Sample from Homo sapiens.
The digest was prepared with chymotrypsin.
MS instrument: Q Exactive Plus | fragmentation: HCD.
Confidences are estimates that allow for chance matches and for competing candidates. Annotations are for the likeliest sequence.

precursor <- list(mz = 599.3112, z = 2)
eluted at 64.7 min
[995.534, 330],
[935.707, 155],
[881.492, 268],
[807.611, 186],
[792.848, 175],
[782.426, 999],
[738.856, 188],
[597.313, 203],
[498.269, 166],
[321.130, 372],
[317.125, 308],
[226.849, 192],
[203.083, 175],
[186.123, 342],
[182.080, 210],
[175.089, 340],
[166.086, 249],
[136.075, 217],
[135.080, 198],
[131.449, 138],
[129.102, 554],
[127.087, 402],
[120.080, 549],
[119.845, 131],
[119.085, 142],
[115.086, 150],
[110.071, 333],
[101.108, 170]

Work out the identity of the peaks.
K immonium at 101.108; F immonium at 120.080; y1 at 166.086; a2 at 175.089; internal GK at 186.123; b2 at 203.083; b3 at 317.125; y9++ at 498.269; y5 at 597.313; y7 at 782.426; y8 at 881.492; y9 at 995.534

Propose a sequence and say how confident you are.
  AMNVGKARGFF [0.99]

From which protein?
Pyruvate kinase PKM (PKM, P14618), residues 493 to 503.